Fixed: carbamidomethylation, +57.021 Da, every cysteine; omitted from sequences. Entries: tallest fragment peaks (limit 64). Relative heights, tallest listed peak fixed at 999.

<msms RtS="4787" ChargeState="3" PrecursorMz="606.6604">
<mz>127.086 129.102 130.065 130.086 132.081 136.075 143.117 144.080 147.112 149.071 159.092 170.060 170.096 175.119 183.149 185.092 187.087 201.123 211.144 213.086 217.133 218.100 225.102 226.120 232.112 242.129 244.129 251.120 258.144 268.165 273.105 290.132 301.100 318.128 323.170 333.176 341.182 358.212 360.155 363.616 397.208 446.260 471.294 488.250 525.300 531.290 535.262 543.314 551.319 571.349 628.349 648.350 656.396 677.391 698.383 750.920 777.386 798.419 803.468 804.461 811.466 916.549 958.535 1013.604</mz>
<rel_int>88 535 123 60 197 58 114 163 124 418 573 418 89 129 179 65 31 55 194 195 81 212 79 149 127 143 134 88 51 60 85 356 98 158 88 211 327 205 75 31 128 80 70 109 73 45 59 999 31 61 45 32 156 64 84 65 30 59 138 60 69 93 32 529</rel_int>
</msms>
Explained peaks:
mz,ion
147.112,y1
333.176,y3
446.260,y4
543.314,y5
656.396,y6
803.468,y7
916.549,y8
1013.604,y9
571.349,y10^2
677.391,y12^2
750.920,y13^2
318.128,b2
129.102,y1-18
130.086,y1-17
258.144,y2-18
525.300,y5-18
290.132,a2
268.165,int PLG
341.182,int PDK
358.212,int PLF
360.155,int FPD
397.208,int PLGE
471.294,int PLFI
488.250,int FPDK
551.319,int PDKPL
698.383,int PDKPLF
159.092,immonium W
Assignment: WMFPDKPLFIPLGEK
Probability correct: 99%
Modifications: none; Source protein: Cytochrome c oxidase subunit 2 (COX2, A0A1P8NLX1); Measured neutral mass: 1816.959 Da; Stretches of unproven order: W1-M2, P4-D5, G13-E14

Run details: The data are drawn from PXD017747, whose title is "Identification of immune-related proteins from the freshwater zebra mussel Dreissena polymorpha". Species of origin: Dreissena polymorpha. Digestion protease: trypsin. Analysis was carried out on Q Exactive HF.